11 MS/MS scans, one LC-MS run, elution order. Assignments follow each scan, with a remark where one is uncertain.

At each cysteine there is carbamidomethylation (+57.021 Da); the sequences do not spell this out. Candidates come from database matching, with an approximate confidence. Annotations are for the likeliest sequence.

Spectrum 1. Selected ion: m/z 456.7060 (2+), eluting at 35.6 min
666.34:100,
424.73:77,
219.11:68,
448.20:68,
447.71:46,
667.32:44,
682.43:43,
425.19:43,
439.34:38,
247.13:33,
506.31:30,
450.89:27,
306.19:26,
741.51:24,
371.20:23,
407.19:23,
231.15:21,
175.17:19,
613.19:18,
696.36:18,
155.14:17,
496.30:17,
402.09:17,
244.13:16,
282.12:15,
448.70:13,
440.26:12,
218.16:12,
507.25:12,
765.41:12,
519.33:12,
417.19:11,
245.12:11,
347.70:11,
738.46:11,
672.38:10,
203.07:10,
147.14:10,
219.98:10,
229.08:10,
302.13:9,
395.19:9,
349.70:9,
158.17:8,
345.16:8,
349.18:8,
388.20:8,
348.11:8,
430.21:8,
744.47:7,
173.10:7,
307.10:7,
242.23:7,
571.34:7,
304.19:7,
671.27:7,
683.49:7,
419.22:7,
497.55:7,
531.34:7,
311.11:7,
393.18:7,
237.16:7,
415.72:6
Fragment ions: 158.17 [y1-NH3]; 175.17 [y1]; 219.11 [a2]; 229.08 [b2-H2O]; 247.13 [b2]; 306.19 [y2]; 407.19 [b3]; 419.22 [y3]; 447.71 [p-H2O++]; 506.31 [y4]; 507.25 [y4 isotope]; 666.34 [y5]; 667.32 [y5 isotope]; 738.46 [b6]; 765.41 [y6]
Proposed peptides:
1. M[+15.9949]VCSLMR (99%)
Formula: C35H65N11O11S3
Calculated monoisotopic mass: 911.4027 Da
Protein match: Small ribosomal subunit protein uS7 domain-containing protein (AB1Y20_010443, A0AB34IPS4)
Location: 63-69
Organism: Prymnesium parvum

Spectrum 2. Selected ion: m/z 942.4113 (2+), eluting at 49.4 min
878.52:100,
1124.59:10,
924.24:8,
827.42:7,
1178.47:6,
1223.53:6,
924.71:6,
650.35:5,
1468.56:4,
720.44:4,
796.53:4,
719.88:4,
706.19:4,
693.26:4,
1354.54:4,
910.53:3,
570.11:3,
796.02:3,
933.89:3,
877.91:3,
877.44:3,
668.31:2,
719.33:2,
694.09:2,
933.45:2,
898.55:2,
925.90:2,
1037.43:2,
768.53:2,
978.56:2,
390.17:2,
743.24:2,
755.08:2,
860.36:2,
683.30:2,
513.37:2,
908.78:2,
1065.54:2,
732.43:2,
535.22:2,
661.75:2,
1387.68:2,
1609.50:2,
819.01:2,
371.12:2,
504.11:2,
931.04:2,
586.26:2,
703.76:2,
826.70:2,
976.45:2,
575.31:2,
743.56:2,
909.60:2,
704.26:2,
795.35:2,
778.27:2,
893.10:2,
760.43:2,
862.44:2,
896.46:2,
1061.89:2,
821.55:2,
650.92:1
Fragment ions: 390.17 [y3]; 575.31 [y5]; 706.19 [y6]; 743.24 [b7-NH3]; 827.42 [y15++]; 933.45 [p-H2O++]; 1037.43 [y9]; 1124.59 [y10]; 1178.47 [b11]; 1223.53 [y11]; 1354.54 [y12]; 1468.56 [y13]
Proposed peptides:
1. VMGQNMVSESDMGKDKQ (99%)
Formula: C74H126N22O29S3
Calculated monoisotopic mass: 1882.8223 Da
Protein match: NAD-dependent epimerase/dehydratase domain-containing protein (AB1Y20_003681, A0AB34J5H8)
Location: 348-364
Organism: Prymnesium parvum

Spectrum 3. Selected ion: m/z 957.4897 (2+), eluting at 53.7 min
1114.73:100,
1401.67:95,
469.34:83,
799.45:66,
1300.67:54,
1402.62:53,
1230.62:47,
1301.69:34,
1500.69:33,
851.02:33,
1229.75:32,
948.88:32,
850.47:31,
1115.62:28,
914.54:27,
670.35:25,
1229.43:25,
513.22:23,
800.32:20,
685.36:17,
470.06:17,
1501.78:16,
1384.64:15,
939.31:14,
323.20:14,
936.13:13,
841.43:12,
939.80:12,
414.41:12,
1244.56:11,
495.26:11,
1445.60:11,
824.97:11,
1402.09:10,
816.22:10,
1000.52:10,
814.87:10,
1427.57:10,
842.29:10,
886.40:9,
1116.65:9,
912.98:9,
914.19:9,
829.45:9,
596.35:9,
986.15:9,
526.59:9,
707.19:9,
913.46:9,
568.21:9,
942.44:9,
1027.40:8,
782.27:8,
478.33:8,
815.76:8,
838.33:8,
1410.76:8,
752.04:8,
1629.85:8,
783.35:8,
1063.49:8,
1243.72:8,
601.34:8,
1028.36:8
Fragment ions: 414.41 [b4]; 469.34 [y4]; 495.26 [b5-H2O]; 513.22 [b5]; 596.35 [b6-H2O]; 670.35 [y6]; 685.36 [b7]; 782.27 [b8-H2O or y7-NH3]; 799.45 [y7]; 814.87 [y15++]; 850.47 [y16++]; 914.54 [y8]; 948.88 [p-H2O++]; 1000.52 [b10]; 1027.40 [y9]; 1114.73 [y10]; 1229.75 [y11]; 1244.56 [b12]; 1300.67 [y12]; 1301.69 [y12 isotope]; 1384.64 [y13-NH3]; 1401.67 [y13]; 1427.57 [b14-H2O]; 1445.60 [b14]; 1500.69 [y14]; 1501.78 [y14 isotope]
Proposed peptides:
1. TIAQVTADSIDESNPPKK (99%)
Formula: C81H136N22O31
Calculated monoisotopic mass: 1912.9742 Da
Protein match: Phosphofructokinase domain-containing protein (AB1Y20_004730, A0AB34IYD4)
Location: 6-23
Organism: Prymnesium parvum

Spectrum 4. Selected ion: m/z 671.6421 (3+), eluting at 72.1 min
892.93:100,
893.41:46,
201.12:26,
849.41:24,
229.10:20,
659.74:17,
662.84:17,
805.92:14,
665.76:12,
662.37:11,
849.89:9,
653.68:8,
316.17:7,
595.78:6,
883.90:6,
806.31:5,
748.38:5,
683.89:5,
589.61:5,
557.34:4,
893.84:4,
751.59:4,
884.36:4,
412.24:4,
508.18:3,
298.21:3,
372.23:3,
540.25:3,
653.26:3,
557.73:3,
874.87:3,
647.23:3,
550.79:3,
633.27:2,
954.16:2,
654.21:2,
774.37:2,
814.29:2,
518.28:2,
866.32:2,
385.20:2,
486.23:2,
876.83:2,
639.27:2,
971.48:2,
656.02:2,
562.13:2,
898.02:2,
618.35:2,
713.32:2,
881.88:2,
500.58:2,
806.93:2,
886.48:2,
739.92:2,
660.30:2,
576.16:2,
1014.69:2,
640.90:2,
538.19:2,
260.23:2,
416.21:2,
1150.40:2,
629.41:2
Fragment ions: 201.12 [a2]; 229.10 [b2]; 298.21 [b3-H2O]; 316.17 [b3]; 385.20 [b4-H2O]; 518.28 [b5]; 647.23 [b6]; 665.76 [p-H2O+++]; 683.89 [y11++]; 805.92 [y13++]; 849.41 [y14++]; 892.93 [y15++]
Proposed peptides:
1. DLSSDETNAFLQEQCKK (90%)
Formula: C83H133N23O33S
Calculated monoisotopic mass: 2011.9157 Da
Protein match: Lysine--tRNA ligase (AB1Y20_018299, A0AB34JPL7)
Location: 497-513
Organism: Prymnesium parvum

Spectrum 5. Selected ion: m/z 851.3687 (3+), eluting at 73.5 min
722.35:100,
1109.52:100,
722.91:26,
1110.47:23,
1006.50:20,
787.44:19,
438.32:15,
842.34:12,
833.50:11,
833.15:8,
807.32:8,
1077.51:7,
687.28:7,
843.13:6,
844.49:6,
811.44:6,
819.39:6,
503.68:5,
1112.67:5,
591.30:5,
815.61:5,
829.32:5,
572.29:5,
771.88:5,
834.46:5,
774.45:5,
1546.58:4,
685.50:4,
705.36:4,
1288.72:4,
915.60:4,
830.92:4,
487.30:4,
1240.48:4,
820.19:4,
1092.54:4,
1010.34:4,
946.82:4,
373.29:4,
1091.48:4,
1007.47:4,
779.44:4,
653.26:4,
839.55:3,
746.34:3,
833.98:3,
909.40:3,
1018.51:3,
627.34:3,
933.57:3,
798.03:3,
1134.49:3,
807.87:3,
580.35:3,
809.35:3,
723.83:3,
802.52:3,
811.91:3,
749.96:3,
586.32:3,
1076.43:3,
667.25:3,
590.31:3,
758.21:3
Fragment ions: 667.25 [y6]; 687.28 [b6]; 722.35 [y14++]; 771.88 [y15++]; 833.50 [b7-NH3]; 842.34 [b15-H2O++ or b15-NH3++]; 909.40 [y9]; 933.57 [y17++]; 1006.50 [y10]; 1007.47 [y10 isotope]; 1010.34 [b8]; 1077.51 [y19++]; 1091.48 [b9-H2O]; 1092.54 [b9-NH3]; 1109.52 [b9]; 1110.47 [b9 isotope]; 1134.49 [y11]; 1546.58 [b13]
Proposed peptides:
1. VGEICQYCVPPDQPGNACTMAGK (90%)
Formula: C105H166N30O36S4
Calculated monoisotopic mass: 2551.0964 Da
Protein match: GH16 domain-containing protein (AB1Y20_003071, A0AB34JCJ9)
Location: 117-139
Organism: Prymnesium parvum

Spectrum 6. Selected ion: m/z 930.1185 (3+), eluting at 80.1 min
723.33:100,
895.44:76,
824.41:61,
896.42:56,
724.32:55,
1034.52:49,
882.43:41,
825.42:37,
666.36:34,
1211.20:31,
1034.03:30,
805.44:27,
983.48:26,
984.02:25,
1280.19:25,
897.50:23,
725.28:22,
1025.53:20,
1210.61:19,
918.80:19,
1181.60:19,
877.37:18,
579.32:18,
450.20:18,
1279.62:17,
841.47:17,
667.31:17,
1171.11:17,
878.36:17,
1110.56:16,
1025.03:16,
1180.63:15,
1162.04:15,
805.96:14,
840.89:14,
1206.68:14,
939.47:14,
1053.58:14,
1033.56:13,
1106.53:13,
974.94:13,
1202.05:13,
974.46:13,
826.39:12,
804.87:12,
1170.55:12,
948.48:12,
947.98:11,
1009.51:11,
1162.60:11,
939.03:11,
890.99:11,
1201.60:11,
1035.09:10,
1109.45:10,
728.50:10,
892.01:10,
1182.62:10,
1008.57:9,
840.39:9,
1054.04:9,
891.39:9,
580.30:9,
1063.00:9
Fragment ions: 450.20 [y4]; 579.32 [y5]; 580.30 [y5 isotope]; 666.36 [y6]; 667.31 [y6 isotope]; 723.33 [y7]; 724.32 [y7 isotope]; 804.87 [b15++]; 824.41 [y8]; 825.42 [y8 isotope]; 840.39 [b16++]; 882.43 [b17-H2O++ or b17-NH3++]; 890.99 [b17++]; 895.44 [y9]; 947.98 [b18++]; 1008.57 [y10]; 1034.03 [b20++]; 1109.45 [y11]; 1162.60 [y12-H2O]; 1180.63 [y12]; 1279.62 [y13]
Proposed peptides:
1. AVAQPVSDDRDIQNVATIATGSEAM[+15.9949]GR (90%)
Formula: C113H190N36O44S
Calculated monoisotopic mass: 2787.3457 Da
Protein match: Uncharacterized protein (AB1Y20_020727, A0AB34JUF9)
Location: 158-184
Organism: Prymnesium parvum

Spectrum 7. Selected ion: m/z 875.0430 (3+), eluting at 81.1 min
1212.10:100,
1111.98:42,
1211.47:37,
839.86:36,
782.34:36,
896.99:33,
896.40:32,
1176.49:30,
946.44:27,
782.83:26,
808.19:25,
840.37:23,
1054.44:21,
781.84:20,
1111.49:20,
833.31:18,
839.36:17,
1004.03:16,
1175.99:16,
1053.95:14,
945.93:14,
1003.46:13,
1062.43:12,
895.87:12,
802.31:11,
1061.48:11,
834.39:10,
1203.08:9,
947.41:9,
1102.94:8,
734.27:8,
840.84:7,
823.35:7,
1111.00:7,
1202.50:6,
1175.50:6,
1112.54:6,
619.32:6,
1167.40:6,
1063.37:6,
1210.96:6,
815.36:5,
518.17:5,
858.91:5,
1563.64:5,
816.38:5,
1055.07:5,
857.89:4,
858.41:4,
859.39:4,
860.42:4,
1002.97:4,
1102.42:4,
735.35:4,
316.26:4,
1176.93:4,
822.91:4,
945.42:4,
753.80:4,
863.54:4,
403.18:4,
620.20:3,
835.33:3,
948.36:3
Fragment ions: 403.18 [b4]; 518.17 [b5]; 619.32 [b6]; 734.27 [b7]; 735.35 [b7 isotope]; 782.34 [y14++]; 815.36 [b8-H2O]; 833.31 [b8]; 834.39 [b8 isotope]; 839.86 [y15++]; 896.40 [y16++]; 945.42 [y17++]; 946.44 [b9]; 947.41 [b9 isotope]; 1002.97 [y18++]; 1053.95 [y19++]; 1061.48 [b10]; 1111.49 [y20++]; 1175.99 [y21++]; 1211.47 [y22++]
Proposed peptides:
1. AMAEDTDVIDGPNDEGEMFERPGK (90%)
Formula: C108H167N29O43S2
Calculated monoisotopic mass: 2622.1214 Da
Protein match: Cytochrome c domain-containing protein (AB1Y20_002227, A0AB34J8C5)
Location: 108-131
Organism: Prymnesium parvum

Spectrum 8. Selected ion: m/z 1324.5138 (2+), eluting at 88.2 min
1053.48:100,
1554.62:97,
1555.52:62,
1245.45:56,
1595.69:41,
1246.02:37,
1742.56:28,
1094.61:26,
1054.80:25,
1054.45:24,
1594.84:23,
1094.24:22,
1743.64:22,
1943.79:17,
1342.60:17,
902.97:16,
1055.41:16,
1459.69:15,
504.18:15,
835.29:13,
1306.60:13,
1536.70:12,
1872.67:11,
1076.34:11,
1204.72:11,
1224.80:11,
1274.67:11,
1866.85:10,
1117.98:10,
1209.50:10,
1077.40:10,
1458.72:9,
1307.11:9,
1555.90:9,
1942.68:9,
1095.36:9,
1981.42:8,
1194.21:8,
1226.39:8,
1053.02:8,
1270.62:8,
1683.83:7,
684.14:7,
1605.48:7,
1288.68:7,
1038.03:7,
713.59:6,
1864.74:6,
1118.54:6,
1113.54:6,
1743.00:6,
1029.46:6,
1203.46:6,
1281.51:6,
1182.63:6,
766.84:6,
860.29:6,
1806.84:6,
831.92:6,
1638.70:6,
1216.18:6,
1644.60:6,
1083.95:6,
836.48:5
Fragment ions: 504.18 [y4]; 1053.48 [y9]; 1054.45 [y9 isotope]; 1076.34 [b11-H2O]; 1094.61 [b11]; 1182.63 [y10]; 1245.45 [y22++]; 1306.60 [b13]; 1342.60 [y11]; 1536.70 [y13-H2O]; 1554.62 [y13]; 1555.52 [y13 isotope]; 1595.69 [b15]; 1742.56 [y15]; 1942.68 [y17]
Proposed peptides:
1. ASPM[+15.9949]GDMAEGMPDCEGPTMYDLEK (45%)
2. ASPMGDM[+15.9949]AEGMPDCEGPTMYDLEK (40%)
Protein match: Uncharacterized protein (AB1Y20_000961, A0AB34KAM7)
Location: 20-43
Organism: Prymnesium parvum

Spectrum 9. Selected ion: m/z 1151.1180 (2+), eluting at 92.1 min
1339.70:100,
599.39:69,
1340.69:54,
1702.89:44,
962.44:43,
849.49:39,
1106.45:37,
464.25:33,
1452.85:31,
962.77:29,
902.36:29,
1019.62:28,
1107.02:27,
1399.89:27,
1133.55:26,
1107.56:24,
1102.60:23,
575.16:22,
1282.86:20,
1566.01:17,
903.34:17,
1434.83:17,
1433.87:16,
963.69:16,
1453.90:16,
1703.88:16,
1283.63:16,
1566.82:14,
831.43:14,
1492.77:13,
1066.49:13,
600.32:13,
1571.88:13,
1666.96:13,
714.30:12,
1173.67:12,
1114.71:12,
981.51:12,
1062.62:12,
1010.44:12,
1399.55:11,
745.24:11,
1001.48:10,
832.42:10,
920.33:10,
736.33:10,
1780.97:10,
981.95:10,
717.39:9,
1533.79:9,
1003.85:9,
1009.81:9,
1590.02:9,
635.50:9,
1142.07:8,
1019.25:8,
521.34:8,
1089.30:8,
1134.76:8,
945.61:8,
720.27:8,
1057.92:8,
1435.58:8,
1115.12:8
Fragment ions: 521.34 [b5]; 599.39 [y5]; 600.32 [y5 isotope]; 635.50 [b6]; 714.30 [y6]; 736.33 [b7]; 831.43 [b8-H2O]; 849.49 [b8]; 902.36 [y8]; 903.34 [y8 isotope]; 945.61 [b9-NH3]; 962.44 [b9]; 1001.48 [y9]; 1019.62 [b10]; 1114.71 [y10]; 1115.12 [y21++]; 1142.07 [p-H2O++]; 1282.86 [y12 or b13-H2O]; 1339.70 [y13]; 1340.69 [y13 isotope]; 1399.89 [b14]; 1434.83 [y14-H2O]; 1452.85 [y14]; 1453.90 [y14 isotope]; 1566.01 [y15]; 1566.82 [y15 isotope]; 1666.96 [y16]; 1702.89 [b17]; 1703.88 [b17 isotope]; 1780.97 [y17]
Proposed peptides:
1. AVHNVNTIIGPALVGMDPVQQK (99%)
Formula: C101H169N29O30S
Calculated monoisotopic mass: 2300.2311 Da

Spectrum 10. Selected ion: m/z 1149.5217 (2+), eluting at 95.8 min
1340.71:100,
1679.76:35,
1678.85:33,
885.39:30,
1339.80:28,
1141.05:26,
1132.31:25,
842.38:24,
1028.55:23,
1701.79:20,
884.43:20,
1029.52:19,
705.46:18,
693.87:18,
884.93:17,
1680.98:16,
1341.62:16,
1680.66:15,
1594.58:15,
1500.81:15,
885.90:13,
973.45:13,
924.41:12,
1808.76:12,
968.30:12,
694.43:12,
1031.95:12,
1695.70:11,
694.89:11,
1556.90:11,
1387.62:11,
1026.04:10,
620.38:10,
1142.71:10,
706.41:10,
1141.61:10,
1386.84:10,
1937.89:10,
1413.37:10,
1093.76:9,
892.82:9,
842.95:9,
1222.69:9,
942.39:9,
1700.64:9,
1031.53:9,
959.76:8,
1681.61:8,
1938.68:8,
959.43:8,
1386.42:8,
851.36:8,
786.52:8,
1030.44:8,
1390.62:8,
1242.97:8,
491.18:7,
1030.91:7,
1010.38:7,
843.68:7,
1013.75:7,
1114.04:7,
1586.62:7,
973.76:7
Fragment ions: 491.18 [y5]; 694.43 [b6-H2O]; 705.46 [y7]; 706.41 [y7 isotope]; 842.38 [y8]; 851.36 [y15++]; 924.41 [y16++]; 942.39 [b8-NH3]; 959.43 [b8]; 968.30 [y17++]; 1010.38 [y9-H2O]; 1028.55 [y9]; 1029.52 [y9 isotope]; 1141.61 [y10]; 1339.80 [y12]; 1586.62 [y14]; 1700.64 [y15]
Proposed peptides:
1. FTDSFNSCPTLWHTIEASGK (99%)
Formula: C102H148N26O33S
Calculated monoisotopic mass: 2297.0423 Da
Protein match: AMP-dependent synthetase/ligase domain-containing protein (AB1Y20_002949, A0AB34JAL9)
Location: 22-41
Organism: Prymnesium parvum

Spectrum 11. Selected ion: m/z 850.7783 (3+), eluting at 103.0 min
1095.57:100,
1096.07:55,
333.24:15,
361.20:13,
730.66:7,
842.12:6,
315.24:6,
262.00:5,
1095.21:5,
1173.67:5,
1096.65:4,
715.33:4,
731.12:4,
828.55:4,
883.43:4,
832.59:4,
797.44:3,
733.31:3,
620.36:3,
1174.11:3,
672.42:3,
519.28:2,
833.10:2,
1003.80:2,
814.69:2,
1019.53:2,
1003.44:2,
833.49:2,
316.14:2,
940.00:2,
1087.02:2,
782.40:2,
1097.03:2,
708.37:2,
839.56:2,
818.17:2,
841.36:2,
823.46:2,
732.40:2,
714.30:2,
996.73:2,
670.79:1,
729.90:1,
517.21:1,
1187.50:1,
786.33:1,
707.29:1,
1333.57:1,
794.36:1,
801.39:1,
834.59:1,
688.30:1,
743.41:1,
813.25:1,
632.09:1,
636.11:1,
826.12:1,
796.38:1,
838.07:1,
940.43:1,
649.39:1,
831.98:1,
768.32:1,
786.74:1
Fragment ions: 262.00 [b3]; 333.24 [a4]; 361.20 [b4]; 672.42 [b7]; 828.55 [a9]; 883.43 [y17++]; 1003.80 [y10]; 1095.57 [y21++]; 1173.67 [y23++]
Proposed peptides:
1. GFGVPTLIAVHPENDPYGVGLAQAK (90%)
Formula: C117H180N30O34
Calculated monoisotopic mass: 2549.3278 Da
Protein match: Acetohydroxy-acid reductoisomerase (AB1Y20_017061, A0AB34I7U5)
Location: 170-194
Organism: Prymnesium parvum

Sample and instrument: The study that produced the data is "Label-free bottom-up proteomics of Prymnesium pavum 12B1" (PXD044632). Organism of origin: Prymnesium parvum. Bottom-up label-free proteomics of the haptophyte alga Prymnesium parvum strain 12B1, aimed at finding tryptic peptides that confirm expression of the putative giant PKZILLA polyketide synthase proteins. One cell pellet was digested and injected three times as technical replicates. Sample details: strain: 12B1; material: lyophilized cell pellet; extract: tryptic peptides (urea/SDS lysate). The proteins underwent trypsin digestion. Instrument: Orbitrap Fusion (fragmentation by CID). Fragments were measured at unit resolution, so match them within 0.5 m/z.